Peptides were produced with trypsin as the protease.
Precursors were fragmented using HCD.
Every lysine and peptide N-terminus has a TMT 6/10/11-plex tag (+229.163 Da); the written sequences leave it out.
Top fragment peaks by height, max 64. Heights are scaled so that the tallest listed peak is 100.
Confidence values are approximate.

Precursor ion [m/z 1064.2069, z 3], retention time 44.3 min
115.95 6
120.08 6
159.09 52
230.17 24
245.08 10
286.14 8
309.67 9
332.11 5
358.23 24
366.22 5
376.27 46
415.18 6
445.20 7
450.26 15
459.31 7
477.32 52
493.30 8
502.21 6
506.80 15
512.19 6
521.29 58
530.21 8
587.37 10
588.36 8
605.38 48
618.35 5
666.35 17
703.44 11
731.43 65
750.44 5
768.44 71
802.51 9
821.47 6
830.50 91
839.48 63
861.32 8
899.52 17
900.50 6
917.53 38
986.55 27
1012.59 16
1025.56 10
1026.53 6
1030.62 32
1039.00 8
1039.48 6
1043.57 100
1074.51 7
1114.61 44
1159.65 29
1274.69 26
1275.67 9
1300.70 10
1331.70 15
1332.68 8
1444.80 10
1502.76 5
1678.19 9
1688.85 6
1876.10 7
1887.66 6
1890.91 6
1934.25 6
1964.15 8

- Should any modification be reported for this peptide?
  None to report.

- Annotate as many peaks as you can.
  1043.57 is y7, 830.50 is b5, 768.44 is y4, 731.43 is b4, 839.48 is y5, 521.29 is b2, 159.09 is imm. W, 477.32 is y2, 605.38 is y3, 376.27 is y1, 1114.61 is y8, 917.53 is b6, 1030.62 is b7, 1159.65 is b8, 986.55 is y6, 1274.69 is b9, 358.23 is b1, 230.17 is whole tag, 899.52 is b6-H2O, 1012.59 is b7-H2O, 1331.70 is b10, 703.44 is a4, 587.37 is y3-H2O, 1444.80 is b11, 1025.56 is y7-H2O, 245.08 is int ED, 588.36 is y3-NH3, 286.14 is int DGL, 459.31 is y2-H2O, 415.18 is int IEDG, 821.47 is y5-H2O, 1688.85 is b13, 1890.91 is b15, 120.08 is imm. F, 900.50 is b6-NH3, 1026.53 is y7-NH3, 332.11 is int DES, 750.44 is y4-H2O, 618.35 is b3

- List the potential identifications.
  QYPIVSIEDGLDESDWAGFAYQTK
Posterior probability: 0.99

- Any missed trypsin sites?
  Zero missed sites.

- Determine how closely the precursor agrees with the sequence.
  The deviation from the calculated m/z of 1064.2043 is +2.4 ppm.

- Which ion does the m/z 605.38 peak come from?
  For m/z 605.38, the assignment is y3: the last 3 residues (QTK), charge 1+.